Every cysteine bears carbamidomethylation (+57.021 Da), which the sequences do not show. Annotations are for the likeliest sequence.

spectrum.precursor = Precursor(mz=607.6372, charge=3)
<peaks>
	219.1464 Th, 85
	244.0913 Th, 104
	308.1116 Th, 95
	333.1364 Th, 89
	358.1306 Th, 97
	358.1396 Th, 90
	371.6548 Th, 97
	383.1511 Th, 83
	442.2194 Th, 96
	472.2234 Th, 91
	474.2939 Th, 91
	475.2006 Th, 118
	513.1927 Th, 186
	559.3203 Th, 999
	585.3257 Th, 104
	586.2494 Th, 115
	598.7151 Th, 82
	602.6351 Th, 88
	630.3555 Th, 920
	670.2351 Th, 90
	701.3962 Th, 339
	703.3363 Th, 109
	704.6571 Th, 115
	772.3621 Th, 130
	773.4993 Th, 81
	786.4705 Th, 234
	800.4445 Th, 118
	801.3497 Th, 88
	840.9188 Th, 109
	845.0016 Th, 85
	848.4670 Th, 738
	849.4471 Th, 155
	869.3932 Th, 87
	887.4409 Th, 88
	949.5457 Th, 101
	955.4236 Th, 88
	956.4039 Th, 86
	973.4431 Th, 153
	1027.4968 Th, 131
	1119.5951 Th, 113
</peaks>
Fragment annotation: 244.0913 = int. AGD | 475.2006 = b4 | 559.3203 = y5 | 630.3555 = y6 | 701.3962 = y7 | 848.4670 = y8 | 955.4236 = b9-H2O | 956.4039 = b9-NH3 | 973.4431 = b9 | 1119.5951 = y11
Top hit: NQMTNLDGVFAAGDIVR (prob. 90%)
Formula: C77H125N23O26S
Share of listed intensity explained: 53%
Bond coverage: 6 of 16
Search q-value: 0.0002
From protein: Glutamate synthase (NADPH) small chain GltD (gltD, A0A0H3CCY2)
Order not fixed by the main ion series: N1-T4, N5-L6, D7-V9, G13-R17

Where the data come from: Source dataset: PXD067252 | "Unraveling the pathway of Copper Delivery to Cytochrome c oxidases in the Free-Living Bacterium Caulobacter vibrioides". Sample from Caulobacter vibrioides NA1000. The study examines how Caulobacter vibrioides delivers copper to its aa3-type and cbb3-type cytochrome c oxidases, including the roles of the FixI ATPase, the PccA chaperone, CtaG and the outer membrane receptor TccA. Label-free proteomics compared whole-cell proteomes of wild type and Cu-trafficking or oxidase mutants, and of cells grown aerobically or microaerobically in PYE medium. Sample details: strain: NA1000; material: whole cells. The proteins underwent trypsin digestion. Source instrument: timsTOF Pro.